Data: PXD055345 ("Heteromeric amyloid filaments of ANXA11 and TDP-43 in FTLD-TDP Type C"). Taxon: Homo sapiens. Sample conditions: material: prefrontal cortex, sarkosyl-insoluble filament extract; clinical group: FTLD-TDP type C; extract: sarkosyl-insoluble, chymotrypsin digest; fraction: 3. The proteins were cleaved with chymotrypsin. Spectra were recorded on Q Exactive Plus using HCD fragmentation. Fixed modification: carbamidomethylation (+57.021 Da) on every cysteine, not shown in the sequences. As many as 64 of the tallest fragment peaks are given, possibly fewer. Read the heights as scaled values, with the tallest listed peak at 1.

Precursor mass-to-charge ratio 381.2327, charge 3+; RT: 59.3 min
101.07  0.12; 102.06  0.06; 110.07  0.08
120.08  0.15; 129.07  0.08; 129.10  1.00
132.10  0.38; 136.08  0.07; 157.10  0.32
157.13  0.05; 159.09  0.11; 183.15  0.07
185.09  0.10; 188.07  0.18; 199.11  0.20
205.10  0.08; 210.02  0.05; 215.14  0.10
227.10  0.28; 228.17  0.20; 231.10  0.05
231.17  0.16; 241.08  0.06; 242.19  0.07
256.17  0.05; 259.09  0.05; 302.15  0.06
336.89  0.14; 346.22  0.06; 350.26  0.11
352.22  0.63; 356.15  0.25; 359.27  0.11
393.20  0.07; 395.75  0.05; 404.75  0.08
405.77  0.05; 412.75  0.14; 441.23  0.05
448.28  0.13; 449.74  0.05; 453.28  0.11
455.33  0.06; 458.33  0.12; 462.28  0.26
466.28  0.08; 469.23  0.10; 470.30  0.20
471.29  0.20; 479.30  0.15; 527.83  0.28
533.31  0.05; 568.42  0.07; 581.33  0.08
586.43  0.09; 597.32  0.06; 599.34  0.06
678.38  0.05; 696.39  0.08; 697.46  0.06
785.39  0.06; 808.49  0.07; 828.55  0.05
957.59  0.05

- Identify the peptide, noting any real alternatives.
  SPEELKVKVL
Posterior probability: 0.99

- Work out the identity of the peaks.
    352.22 y9+++
  132.10 y1
  157.10 a2
  527.83 y9++
  356.15 internal PEE
  470.30 y8-H2O++
  231.17 y2
  479.30 y8++
  458.33 y4
  359.27 y3
  350.26 y6++
  469.23 internal PEEL
  185.09 b2
  586.43 y5
  696.39 internal PEELKV
  102.06 Imm-E
  455.33 internal KVKV
  597.32 internal PEELK
  957.59 y8
  405.77 y7-H2O++
  828.55 y7